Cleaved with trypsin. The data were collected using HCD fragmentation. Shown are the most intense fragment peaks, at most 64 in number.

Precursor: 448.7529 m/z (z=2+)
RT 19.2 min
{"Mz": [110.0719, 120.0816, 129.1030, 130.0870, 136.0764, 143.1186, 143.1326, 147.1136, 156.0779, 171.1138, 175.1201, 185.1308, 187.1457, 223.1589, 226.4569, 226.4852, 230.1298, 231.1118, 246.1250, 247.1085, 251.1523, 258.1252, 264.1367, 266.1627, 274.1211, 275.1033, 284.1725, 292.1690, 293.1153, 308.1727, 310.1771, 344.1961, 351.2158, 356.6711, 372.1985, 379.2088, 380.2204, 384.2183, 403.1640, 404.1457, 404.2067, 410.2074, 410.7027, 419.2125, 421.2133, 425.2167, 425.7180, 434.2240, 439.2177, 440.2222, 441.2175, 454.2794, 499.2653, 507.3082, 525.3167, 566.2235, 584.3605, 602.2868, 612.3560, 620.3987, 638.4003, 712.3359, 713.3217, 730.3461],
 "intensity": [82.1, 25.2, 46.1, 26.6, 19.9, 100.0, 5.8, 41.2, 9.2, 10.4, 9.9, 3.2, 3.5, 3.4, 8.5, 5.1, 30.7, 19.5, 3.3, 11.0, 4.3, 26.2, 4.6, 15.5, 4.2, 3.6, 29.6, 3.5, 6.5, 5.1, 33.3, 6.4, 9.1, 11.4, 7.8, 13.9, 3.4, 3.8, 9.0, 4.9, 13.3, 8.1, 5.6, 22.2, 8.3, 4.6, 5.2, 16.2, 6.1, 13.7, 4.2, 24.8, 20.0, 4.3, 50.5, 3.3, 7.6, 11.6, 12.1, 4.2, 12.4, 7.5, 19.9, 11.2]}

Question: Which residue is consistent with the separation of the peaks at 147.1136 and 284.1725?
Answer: Gap of 137.0589 observed, consistent with residue mass 137.0589 for histidine (H).

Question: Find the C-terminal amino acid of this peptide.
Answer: Lysine, symbol K.

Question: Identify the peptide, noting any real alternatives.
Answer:
1. [Gln->pyro-Glu]-QFIAGLHK: almost certain, 99%

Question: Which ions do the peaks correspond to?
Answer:
  110.0719 immonium H
  120.0816 immonium F
  129.1030 y1-H2O
  130.0870 y1-NH3
  147.1136 y1
  231.1118 a2
  266.1627 y2-H2O
  284.1725 y2
  308.1727 int GLH
  344.1961 a3
  379.2088 int AGLH
  425.2167 b4-H2O
  454.2794 y4
  525.3167 y5
  638.4003 y6

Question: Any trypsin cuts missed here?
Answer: The peptide contains none.

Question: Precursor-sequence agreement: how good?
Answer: From the calculated m/z, 448.7531, an error of -0.4 ppm follows.

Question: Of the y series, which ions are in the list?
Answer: y1, y2, y4, y5 and y6.